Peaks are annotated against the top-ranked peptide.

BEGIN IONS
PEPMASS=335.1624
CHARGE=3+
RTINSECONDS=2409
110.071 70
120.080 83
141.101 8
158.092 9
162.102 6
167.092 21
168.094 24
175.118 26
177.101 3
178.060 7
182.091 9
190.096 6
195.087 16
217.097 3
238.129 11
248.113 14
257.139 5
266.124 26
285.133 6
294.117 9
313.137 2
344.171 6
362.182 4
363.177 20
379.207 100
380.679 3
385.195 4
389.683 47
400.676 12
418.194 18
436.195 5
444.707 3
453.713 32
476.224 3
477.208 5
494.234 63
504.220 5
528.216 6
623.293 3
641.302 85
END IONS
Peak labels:
- 110.07: imm(H)
- 120.08: imm(F)
- 141.10: a2
- 158.09: y1-NH3
- 167.09: int GH-CO
- 175.12: y1
- 182.09: b4 2+
- 195.09: int GH
- 257.14: int HF-CO
- 266.12: int AGH
- 285.13: int HF
- 313.14: b6 2+
- 362.18: y3-NH3
- 363.18: b4
- 379.21: y3
- 389.68: y6 2+
- 418.19: y7 2+
- 453.71: y8 2+
- 476.22: y4-H2O
- 477.21: y4-NH3
- 494.23: y4
- 641.30: y5
Best hit: PAGHFN(+0.98)GFR, almost certain, 99%
Theoretical neutral mass: 1002.4672 Da
Precursor mass error: -1.8 ppm
Cleavages seen: 7 of 8
Protein match: Galectin-3-binding protein (LGALS3BP, Q08380)
Location: 562-570
Protein's organism: Homo sapiens
Residues whose order the peaks leave open: G7-F8

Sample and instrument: The material is from Homo sapiens. Fragmentation used: HCD.